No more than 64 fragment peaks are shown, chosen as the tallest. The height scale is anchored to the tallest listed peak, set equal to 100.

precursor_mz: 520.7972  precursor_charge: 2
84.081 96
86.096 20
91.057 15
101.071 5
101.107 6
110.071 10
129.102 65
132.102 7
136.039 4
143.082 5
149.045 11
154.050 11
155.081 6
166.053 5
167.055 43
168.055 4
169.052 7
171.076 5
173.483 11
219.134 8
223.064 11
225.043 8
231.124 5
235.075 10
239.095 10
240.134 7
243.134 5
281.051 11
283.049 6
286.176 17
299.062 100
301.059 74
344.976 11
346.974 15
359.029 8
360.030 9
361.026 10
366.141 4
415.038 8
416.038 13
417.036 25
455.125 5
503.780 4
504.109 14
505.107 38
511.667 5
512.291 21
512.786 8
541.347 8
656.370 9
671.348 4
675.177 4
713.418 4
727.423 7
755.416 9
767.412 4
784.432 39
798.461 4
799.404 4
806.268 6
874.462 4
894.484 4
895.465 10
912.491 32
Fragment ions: 132.102: y1, 286.176: y3, 541.347: y5, 656.370: y6, 784.432: y7, 912.491: y8, 755.416: b6, 767.412: y7-NH3, 894.484: y8-H2O, 895.465: y8-NH3, 240.134: b2-NH3, 101.107: a1, 727.423: a6, 84.081: immonium K-NH3, 86.096: immonium L/I, 101.071: immonium Q
Interpretation: KQQDRVPGL (99%)
Formula: C44H77N15O14; Calculated mass: 1039.5774 Da; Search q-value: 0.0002; Source protein: Kinesin-like protein KIF18B (KIF18B, Q86Y91); Taxon: Homo sapiens; Neutral mass: 1039.580 Da

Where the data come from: The sample was obtained from Homo sapiens. Experimental condition: run type: fraction series; strain: SK-N-MC expressing HLA-A*02:01; material: cells; health: Ewing sarcoma; treatment: interferon gamma; dose: 100 IU/mL; time: 24 h; extract: HLA class I peptides (bb7.2 immunoprecipitation); fraction: 5. The spectra come from peptides that were not subjected to protease digestion. Recorded with HCD fragmentation (instrument: Orbitrap Fusion).